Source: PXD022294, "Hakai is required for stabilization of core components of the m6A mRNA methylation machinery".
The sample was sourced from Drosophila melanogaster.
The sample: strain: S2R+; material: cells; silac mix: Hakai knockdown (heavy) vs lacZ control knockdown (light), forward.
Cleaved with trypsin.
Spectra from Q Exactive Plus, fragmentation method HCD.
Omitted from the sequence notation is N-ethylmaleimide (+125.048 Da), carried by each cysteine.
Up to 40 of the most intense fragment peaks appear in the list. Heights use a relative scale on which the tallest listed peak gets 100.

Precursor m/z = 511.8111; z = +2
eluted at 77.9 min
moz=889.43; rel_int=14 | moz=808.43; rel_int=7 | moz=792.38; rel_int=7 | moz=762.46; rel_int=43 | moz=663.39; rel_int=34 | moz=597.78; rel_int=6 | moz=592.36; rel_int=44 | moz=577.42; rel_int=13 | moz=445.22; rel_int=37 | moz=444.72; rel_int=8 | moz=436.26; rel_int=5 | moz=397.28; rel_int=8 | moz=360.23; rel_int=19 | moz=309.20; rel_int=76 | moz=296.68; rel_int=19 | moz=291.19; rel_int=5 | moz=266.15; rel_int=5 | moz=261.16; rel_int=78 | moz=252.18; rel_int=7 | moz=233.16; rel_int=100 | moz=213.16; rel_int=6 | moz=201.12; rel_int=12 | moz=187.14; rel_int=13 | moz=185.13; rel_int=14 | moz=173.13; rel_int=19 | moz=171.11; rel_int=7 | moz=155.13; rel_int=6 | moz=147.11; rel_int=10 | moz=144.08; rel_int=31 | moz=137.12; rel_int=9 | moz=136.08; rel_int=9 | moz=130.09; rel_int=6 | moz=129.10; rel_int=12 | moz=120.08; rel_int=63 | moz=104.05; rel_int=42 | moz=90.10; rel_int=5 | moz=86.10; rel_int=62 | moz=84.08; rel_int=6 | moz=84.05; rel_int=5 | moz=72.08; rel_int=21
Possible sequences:
* FLVAPSVPGK[Label:13C(6)15N(2)], probability 99%
Mods: a heavy SILAC label on K10
Formula: C43[13C]6H79N9[15N]2O12
Backbone bonds with an ion: 5 of 9
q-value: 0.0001
Order taken from the database: F1-L2, P5-V7, P8-G9
Marked peaks: 233.16 a2, 261.16 b2, 309.20 y3, 120.08 Imm-F, 86.10 Imm-L/I, 592.36 y6, 762.46 y8, 663.39 y7, 72.08 Imm-V, 360.23 b3, 296.68 y6(2+), 137.12 y1-H2O, 171.11 VA internal, 155.13 y1, 213.16 LV internal, 291.19 y3-H2O